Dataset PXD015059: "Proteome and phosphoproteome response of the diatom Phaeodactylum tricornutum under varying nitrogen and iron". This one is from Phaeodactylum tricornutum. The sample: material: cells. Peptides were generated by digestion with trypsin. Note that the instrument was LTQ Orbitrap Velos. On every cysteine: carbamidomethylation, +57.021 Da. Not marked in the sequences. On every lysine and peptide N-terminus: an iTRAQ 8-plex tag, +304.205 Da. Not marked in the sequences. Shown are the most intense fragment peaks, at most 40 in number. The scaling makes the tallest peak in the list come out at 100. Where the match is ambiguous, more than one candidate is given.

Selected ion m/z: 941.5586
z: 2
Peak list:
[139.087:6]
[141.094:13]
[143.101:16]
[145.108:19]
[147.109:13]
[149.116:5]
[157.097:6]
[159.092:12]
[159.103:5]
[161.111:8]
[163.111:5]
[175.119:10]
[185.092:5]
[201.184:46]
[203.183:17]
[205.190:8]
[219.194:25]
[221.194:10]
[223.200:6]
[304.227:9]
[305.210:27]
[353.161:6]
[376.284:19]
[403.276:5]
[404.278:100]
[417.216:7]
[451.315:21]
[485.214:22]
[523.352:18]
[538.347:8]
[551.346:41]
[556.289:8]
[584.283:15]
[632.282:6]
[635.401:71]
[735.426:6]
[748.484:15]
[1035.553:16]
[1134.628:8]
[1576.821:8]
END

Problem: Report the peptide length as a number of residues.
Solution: 11 amino acid residues.

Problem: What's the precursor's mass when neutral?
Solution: 1881.103 Da, i.e. (m/z − 1.00728) × 2.

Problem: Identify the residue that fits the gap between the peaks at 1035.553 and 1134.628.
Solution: Between the peaks lies a gap of 99.075, matching valine (V), for which the residue mass is 99.068.

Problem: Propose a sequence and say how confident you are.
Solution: VFPSWNVLPSK (almost certain, 99%)

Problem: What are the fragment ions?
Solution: 451.315 y1, 538.347 y2, 635.401 y3, 748.484 y4, 404.278 b1, 551.346 b2, 735.426 b4, 1035.553 b6, 1134.628 b7, 376.284 a1, 523.352 a2, 157.097 internal PS-CO, 185.092 internal PS, 485.214 internal PSWN, 584.283 internal PSWNV, 159.092 Imm-W, 305.210 intact tag

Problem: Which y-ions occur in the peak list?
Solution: y1, y2, y3 and y4.